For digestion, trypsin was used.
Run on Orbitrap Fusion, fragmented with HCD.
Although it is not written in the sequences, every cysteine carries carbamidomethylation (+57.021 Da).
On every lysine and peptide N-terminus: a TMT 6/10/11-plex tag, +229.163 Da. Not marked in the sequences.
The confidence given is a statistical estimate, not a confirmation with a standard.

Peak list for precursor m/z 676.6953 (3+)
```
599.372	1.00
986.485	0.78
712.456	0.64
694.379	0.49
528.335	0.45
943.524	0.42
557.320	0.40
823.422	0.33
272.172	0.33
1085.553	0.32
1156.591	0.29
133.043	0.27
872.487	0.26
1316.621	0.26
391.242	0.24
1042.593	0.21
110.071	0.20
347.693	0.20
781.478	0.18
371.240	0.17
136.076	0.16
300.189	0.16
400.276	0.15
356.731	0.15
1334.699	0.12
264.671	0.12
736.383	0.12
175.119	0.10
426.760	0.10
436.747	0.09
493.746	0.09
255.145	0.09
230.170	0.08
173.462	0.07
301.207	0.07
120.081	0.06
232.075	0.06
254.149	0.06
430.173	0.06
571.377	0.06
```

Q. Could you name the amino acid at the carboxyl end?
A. The residue is arginine (R).

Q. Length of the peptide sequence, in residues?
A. Number of residues: 15.

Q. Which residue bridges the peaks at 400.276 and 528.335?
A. The step is 128.059; glutamine (Q) has residue mass 128.059 and matches it.

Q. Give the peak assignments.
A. 110.071 = H immonium, 133.043 = C(cam) immonium, 136.076 = Y immonium, 175.119 = y1, 230.170 = cleaved tag, 232.075 = int CA, 255.145 = y2-NH3, 272.172 = y2, 301.207 = b1, 347.693 = y5++, 371.240 = y3, 400.276 = b2, 430.173 = int YEH, 493.746 = y7++, 528.335 = b3, 557.320 = y4, 571.377 = a4, 599.372 = b4, 694.379 = y5, 712.456 = b5, 736.383 = b11++, 823.422 = y6, 872.487 = b6, 943.524 = b7, 986.485 = y7, 1042.593 = b8, 1085.553 = y8, 1156.591 = y9, 1316.621 = y10, 1334.699 = b10

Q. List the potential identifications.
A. AVQALCAVYEHWVPR
How sure: almost certain

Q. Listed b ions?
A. b1, b2, b3, b4, b5, b6, b7, b8, b10 and b11.

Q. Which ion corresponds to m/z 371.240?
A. The peak at m/z 371.240 is the ion y3, which here means the last 3 residues (VPR), charge 1+.

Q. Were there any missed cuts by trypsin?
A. Missed sites: 0.

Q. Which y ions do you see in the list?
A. y1, y2, y3, y4, y5, y6, y7, y8, y9 and y10.